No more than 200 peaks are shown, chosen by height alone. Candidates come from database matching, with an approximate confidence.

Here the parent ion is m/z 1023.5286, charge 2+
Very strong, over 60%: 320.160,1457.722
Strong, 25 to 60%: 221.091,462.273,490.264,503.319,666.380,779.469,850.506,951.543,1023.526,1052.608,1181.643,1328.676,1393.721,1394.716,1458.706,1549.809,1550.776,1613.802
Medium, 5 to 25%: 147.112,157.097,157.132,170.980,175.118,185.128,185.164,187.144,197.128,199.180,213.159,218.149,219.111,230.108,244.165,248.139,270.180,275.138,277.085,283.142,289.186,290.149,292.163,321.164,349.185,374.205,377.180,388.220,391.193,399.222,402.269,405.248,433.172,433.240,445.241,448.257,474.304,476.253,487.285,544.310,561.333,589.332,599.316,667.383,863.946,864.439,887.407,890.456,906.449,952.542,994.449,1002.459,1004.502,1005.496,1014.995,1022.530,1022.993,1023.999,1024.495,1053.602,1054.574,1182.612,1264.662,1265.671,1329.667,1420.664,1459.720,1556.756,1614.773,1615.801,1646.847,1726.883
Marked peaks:
- 320.16: b3
- 1457.72: y13
- 1613.80: y15
- 1393.72: y13-CH4SO
- 221.09: b2
- 1181.64: y11
- 951.54: y9
- 1052.61: y10
- 462.27: a5
- 503.32: y5
- 1549.81: y15-CH4SO
- 779.47: y7
- 1394.72: y13-CH4SO iso1
- 1328.68: y12
- 1023.53: prec 2+
- 490.26: b5
- 850.51: y8
- 666.38: y6
- 270.18: int(GVL)
- 863.95: y16 2+
- 218.15: y2
- 289.19: y3
- 402.27: y4
- 213.16: int(VL)
- 405.25: a4
- 589.33: b6
- 1053.60: y10 iso1
- 952.54: y9 iso1
- 147.11: y1
- 433.24: b4
- 1726.88: y16
- 994.45: b9
- 1015.00: prec-NH3 2+
- 185.16: int(VL-CO)
- 667.38: y6 iso1
- 399.22: int(LGVE)
- 321.16: b3 iso1
- 185.13: int(AL)
- 277.09: int(EM(+15.99))
- 292.16: a3
- 157.13: int(AL-CO)
- 433.17: int(GVEM(+15.99))
- 157.10: int(GV)
Candidates, best first:
1) YGVLGVEM(+15.99)ETTALYTLAAK (prob. 99%)
Mods: oxidation on M8 | Formula: C92H148N20O30S | Monoisotopic mass: 2045.0391 Da | Error: +1.7 ppm | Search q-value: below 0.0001 | Protein: Purine nucleoside phosphorylase DeoD-type (deoD, A0ABM5LY25) | Observed mass: 2045.043 Da | Residues the ladder does not order: Y1-G2

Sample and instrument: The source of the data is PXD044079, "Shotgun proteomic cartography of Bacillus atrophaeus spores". Derived from Bacillus atrophaeus ATCC 9372. The sample: strain: ATCC 9372; material: spores; extract: SDS-PAGE single band, trypsin digest. Cleaved with trypsin. Tandem mass spectra were obtained on Q Exactive HF.